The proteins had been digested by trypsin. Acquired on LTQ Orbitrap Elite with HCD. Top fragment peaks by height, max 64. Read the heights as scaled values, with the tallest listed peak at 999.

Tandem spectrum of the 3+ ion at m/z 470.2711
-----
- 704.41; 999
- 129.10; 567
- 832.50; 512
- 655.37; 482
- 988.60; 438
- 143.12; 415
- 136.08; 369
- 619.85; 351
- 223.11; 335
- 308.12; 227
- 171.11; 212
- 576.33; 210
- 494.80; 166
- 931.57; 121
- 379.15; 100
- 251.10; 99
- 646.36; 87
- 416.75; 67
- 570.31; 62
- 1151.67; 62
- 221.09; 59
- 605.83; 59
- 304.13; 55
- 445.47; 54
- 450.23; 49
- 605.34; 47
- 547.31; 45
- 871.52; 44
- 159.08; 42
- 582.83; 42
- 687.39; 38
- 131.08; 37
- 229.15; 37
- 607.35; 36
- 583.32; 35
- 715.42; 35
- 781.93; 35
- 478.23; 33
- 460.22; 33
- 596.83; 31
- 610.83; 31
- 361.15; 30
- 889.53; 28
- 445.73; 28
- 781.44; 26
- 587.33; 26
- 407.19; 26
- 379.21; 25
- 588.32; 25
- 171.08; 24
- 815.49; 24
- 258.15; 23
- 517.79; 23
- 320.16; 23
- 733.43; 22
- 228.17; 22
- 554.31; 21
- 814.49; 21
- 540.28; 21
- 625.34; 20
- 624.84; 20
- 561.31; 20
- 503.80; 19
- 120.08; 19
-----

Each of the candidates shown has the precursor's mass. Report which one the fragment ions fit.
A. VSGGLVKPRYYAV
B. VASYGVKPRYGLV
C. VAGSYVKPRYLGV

(B)
Counting the matched b and y ions gives 3 for A, 16 for B and 11 for C.

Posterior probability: 99%
Fragment annotation:
131.08  AS-CO internal
136.08  imm Y
143.12  a2+
159.08  AS internal
171.11  b2+
221.09  YG internal
223.11  SY-CO internal
228.17  VK internal
251.10  SY internal
258.15  b3+
308.12  SYG internal
320.16  YGV internal
407.19  SYGV internal
416.75  y7++
450.23  a5+
460.22  b5-H2O+
478.23  b5+
494.80  y9++
561.31  b10++
576.33  y10++
587.33  PRYGL internal
607.35  y5+
619.85  y11++
646.36  b12++
655.37  y12++
704.41  y6+
815.49  y7-NH3+
832.50  y7+
931.57  y8+
988.60  y9+
1151.67  y10+